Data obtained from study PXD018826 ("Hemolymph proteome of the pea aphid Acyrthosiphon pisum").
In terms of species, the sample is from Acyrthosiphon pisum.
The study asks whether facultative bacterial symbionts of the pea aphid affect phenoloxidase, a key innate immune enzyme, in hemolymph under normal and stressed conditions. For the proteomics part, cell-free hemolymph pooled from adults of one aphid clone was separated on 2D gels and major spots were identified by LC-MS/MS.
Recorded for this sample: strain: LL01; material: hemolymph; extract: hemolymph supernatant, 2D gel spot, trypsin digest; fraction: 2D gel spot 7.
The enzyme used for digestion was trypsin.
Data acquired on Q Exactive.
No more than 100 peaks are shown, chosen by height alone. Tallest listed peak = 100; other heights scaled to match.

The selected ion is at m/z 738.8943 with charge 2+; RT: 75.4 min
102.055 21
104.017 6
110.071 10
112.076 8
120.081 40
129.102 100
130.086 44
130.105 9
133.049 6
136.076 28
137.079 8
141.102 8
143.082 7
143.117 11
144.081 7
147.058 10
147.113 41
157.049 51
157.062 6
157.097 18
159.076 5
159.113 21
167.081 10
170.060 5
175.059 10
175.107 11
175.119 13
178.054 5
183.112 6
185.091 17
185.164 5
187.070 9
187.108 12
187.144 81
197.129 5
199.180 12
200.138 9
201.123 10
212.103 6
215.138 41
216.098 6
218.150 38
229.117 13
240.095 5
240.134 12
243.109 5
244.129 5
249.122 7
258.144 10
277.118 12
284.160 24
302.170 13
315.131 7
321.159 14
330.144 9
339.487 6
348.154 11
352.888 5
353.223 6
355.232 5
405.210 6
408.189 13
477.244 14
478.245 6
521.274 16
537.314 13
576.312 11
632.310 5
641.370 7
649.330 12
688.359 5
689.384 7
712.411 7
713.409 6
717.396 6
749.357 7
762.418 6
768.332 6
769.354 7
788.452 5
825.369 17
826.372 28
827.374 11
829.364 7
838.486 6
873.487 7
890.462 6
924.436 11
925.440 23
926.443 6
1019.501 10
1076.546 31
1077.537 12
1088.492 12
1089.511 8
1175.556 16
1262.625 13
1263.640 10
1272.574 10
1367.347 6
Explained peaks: 147.113 y1, 321.159 y2, 408.189 y3, 521.274 y4, 649.330 y5, 762.418 y6, 890.462 y7, 1019.501 y8, 1076.546 y9, 1262.625 y11, 688.359 y12++, 215.138 b2, 302.170 b3, 129.102 y1-H2O, 130.086 y1-NH3, 632.310 y5-NH3, 197.129 b2-H2O, 284.160 b3-H2O, 187.144 a2, 244.129 internal-SVG, 315.131 internal-GEQ, 355.232 internal-LQL, 102.055 immonium E, 130.105 y1-H2O 13C
ID: TLSVGEQLQLSC[Propionamide]K (0.90)
PTMs: propionamide on C12; Elemental formula: C62H109N17O22S; Backbone bonds with an ion: 12 of 12; Residues the ladder does not order: none